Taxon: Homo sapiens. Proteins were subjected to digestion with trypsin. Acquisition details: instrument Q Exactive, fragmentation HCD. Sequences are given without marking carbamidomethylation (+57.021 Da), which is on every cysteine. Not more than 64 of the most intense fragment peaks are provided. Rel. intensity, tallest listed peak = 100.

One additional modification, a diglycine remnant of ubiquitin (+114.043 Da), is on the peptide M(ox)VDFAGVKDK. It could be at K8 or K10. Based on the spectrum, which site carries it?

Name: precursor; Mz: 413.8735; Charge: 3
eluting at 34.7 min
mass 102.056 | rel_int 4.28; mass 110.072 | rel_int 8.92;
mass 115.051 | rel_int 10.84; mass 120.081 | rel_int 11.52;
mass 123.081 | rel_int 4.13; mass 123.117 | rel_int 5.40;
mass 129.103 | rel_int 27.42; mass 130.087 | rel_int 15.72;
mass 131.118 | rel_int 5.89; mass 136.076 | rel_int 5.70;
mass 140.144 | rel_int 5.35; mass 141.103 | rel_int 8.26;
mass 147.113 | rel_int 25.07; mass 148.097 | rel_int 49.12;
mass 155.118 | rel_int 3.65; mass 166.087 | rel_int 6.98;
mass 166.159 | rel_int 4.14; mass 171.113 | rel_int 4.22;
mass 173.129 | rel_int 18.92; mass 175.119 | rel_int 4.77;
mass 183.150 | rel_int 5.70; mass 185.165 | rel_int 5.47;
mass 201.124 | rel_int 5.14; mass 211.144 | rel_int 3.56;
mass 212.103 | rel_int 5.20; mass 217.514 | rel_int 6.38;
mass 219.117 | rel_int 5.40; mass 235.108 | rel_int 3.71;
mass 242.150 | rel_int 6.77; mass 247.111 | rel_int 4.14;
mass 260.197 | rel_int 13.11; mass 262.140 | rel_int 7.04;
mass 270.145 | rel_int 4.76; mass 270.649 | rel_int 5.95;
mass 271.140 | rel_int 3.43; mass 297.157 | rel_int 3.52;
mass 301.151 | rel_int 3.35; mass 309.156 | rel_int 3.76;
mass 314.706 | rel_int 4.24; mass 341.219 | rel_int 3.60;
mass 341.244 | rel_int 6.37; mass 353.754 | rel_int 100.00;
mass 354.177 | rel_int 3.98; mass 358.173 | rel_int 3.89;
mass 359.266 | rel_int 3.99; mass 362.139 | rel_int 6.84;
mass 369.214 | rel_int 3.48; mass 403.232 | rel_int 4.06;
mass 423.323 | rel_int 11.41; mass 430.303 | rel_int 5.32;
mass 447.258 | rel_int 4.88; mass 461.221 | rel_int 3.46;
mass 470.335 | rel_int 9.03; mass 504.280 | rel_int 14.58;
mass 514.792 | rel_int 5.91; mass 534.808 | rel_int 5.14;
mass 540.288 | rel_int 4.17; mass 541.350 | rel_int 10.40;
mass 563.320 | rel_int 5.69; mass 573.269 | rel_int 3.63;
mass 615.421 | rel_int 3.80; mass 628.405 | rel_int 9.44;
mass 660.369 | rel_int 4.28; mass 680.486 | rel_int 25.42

Putting the modification on K8 matches y1 at 147.113 and y2 at 262.140; putting it on K10 does not. The site is K8, and the peptide is written M(ox)VDFAGVK(gg)DK.

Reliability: 0.99
Fragment assignments:
- y1, 147.113
- y2, 262.140
- y3, 504.280
- y5, 660.369
- b2, 247.111
- b3, 362.139
- y1-H2O, 129.103
- y1-NH3, 130.087
- b6-CH4SO, 573.269
- a2, 219.117
- Imm-F, 120.081